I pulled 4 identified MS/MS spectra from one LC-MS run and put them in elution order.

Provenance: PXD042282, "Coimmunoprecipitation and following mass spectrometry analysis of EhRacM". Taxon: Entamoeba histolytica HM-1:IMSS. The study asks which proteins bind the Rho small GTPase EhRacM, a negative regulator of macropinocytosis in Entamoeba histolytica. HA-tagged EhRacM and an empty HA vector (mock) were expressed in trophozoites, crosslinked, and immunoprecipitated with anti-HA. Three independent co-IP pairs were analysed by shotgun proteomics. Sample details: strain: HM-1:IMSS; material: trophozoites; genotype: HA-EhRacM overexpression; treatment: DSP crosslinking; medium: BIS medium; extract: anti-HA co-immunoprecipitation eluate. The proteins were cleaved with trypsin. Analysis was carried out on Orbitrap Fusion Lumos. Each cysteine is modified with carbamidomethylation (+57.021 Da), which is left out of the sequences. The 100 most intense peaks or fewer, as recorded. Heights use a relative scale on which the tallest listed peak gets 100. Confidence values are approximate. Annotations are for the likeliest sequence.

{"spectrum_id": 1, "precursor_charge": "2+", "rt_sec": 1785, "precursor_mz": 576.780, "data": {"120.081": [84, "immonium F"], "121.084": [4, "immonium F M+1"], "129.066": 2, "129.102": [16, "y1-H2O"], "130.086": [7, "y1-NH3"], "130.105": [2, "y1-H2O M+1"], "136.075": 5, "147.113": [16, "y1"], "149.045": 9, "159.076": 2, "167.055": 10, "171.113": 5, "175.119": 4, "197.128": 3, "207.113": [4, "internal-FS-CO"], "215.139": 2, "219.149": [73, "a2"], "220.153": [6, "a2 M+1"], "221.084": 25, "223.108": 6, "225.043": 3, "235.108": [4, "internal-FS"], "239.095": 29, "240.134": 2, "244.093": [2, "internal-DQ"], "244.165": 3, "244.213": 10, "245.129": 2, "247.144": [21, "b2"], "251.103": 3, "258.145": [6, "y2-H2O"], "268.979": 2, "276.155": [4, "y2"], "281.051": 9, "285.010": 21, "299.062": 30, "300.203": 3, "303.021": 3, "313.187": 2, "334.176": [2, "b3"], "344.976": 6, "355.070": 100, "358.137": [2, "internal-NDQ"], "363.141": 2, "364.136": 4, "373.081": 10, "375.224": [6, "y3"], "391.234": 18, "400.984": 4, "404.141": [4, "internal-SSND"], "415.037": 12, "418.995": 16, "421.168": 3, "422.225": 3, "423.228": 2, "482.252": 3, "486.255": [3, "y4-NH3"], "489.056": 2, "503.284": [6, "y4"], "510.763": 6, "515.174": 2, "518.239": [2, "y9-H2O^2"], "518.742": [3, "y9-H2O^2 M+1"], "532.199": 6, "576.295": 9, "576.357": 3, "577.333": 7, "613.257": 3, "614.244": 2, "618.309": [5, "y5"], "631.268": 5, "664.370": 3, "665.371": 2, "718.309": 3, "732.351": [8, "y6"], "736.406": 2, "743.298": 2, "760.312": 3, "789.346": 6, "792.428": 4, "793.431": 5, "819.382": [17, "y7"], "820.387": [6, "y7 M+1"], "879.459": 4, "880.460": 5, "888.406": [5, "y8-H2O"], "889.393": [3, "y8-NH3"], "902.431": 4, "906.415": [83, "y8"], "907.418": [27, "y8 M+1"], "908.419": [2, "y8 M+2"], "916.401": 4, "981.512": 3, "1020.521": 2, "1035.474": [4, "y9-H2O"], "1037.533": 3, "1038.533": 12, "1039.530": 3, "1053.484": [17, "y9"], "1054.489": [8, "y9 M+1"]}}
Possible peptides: {"VFSSNDQVEK": "high, 99%"}
Matched intensity: 49% | Bond coverage: 9 of 9

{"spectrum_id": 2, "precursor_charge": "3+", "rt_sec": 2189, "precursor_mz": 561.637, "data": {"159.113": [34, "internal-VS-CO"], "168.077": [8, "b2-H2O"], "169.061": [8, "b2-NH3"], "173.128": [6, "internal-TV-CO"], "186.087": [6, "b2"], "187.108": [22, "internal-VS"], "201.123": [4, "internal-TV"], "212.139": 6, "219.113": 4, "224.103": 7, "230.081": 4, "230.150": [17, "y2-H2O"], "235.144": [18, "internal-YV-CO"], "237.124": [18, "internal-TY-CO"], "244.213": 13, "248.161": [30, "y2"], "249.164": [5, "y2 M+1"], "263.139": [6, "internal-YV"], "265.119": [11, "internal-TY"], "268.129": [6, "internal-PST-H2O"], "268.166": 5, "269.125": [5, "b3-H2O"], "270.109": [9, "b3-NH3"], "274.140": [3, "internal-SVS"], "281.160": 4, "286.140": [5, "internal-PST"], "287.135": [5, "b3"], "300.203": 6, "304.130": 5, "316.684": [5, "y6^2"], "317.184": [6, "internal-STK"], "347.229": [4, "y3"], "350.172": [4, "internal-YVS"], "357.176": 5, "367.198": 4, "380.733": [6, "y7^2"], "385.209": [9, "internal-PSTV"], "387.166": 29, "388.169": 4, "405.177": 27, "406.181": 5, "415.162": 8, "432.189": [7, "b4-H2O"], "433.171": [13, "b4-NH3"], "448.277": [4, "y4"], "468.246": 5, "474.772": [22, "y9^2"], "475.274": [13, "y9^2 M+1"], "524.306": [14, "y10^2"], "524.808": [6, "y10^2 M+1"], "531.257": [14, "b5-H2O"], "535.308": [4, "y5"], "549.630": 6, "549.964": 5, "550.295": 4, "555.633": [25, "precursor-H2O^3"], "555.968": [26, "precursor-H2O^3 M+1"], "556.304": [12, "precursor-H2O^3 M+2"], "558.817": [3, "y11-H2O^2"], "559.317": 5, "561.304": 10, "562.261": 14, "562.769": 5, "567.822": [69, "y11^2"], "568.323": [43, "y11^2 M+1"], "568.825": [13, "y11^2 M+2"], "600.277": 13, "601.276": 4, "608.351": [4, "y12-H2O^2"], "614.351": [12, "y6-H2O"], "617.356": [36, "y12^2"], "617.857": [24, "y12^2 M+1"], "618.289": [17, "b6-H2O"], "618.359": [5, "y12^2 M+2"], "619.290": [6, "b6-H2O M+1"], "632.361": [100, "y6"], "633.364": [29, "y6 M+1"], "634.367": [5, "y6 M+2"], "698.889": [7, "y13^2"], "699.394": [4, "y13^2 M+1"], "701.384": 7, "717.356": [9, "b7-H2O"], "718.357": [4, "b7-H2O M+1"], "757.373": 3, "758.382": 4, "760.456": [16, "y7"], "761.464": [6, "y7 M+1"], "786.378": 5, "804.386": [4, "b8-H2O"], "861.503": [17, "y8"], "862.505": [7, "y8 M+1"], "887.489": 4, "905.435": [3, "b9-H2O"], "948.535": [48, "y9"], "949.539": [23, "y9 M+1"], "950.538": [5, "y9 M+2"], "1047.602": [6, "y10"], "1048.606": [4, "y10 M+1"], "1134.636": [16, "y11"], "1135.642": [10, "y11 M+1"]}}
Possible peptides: {"QGTYVSVSTKPSTVTK": "high, 99%"}
Matched intensity: 81% | Bond coverage: 13 of 15 | Protein match: Galactokinase, putative (EHI_094100, C4LYJ7) | Position in protein: 50-65

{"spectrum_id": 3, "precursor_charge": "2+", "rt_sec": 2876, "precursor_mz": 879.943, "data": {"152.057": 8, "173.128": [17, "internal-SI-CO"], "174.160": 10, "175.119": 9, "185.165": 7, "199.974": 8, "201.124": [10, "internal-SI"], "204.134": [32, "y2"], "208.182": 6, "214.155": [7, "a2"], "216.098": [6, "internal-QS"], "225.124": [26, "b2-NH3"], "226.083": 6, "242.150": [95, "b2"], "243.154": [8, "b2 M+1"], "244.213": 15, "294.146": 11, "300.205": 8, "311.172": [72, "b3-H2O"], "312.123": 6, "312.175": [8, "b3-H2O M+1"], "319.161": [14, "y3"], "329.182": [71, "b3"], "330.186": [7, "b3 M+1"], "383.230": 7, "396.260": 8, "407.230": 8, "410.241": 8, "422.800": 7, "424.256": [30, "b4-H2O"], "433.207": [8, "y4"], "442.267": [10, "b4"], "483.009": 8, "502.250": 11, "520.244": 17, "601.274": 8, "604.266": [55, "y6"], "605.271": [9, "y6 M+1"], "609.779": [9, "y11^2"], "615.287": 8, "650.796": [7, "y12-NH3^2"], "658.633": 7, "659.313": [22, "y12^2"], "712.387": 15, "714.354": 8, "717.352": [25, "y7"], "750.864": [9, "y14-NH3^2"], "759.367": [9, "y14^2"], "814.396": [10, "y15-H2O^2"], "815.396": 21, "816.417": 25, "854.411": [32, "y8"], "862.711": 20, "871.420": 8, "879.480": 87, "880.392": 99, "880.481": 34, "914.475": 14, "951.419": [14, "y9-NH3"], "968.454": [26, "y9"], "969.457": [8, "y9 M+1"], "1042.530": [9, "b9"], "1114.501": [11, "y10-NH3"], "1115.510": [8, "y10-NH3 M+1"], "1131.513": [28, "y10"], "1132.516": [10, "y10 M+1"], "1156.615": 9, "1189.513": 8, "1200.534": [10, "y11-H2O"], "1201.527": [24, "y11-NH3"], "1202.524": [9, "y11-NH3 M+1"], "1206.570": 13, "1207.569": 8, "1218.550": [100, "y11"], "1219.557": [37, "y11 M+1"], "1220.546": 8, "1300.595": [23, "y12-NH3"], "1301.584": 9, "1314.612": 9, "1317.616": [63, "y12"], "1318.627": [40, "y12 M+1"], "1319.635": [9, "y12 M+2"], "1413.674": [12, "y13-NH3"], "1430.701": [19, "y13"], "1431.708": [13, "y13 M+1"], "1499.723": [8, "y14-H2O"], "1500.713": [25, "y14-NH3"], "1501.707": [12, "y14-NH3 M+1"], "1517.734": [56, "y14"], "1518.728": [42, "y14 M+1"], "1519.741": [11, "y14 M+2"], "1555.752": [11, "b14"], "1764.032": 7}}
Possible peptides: {"LQSIVSYNHLGNNDGK": "high, 99%"}
Matched intensity: 68% | Bond coverage: 12 of 15 | Protein match: Inositol-3-phosphate synthase (EHI_070720, C4M5S9) | Position in protein: 323-338

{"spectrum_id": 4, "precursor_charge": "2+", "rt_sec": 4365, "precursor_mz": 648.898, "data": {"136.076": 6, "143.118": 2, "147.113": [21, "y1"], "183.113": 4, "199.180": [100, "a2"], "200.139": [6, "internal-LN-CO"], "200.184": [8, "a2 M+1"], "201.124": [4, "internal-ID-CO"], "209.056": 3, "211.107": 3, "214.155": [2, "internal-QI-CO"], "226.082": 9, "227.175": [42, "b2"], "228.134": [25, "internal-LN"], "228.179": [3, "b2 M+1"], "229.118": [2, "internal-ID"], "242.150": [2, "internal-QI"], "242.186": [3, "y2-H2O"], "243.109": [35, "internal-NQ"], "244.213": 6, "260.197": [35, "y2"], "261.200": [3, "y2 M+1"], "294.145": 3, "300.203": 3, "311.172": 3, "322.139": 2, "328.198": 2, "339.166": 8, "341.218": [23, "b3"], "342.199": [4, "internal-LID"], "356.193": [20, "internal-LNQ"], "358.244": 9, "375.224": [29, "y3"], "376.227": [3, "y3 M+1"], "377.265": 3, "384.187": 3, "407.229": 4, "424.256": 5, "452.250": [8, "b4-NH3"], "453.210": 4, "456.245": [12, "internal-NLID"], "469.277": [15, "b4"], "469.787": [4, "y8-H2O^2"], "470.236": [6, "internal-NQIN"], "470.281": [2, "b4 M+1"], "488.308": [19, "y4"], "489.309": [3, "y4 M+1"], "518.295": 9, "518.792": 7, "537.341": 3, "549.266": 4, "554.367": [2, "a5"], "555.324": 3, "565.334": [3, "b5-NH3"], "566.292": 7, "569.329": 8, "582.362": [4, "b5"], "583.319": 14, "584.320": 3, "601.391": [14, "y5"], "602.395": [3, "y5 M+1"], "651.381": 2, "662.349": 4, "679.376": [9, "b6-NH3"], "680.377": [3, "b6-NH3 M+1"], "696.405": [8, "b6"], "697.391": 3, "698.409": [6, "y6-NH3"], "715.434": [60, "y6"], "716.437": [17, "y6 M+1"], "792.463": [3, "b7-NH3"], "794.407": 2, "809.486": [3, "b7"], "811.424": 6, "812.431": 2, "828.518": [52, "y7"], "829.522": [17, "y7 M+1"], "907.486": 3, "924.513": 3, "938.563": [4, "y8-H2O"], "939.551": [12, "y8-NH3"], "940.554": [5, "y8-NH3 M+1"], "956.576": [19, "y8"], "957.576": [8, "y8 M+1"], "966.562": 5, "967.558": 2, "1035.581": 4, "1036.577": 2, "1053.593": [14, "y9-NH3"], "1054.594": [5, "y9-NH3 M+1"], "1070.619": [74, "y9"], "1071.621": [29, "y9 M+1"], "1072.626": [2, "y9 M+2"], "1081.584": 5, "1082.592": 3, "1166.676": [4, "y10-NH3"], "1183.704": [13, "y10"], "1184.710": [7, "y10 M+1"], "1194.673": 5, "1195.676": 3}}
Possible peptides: {"ILNQINLIDLK": "high, 99%"}
Matched intensity: 81% | Bond coverage: 10 of 10 | Protein match: DH domain-containing protein (EHI_158230, C4M2E2) | Position in protein: 662-672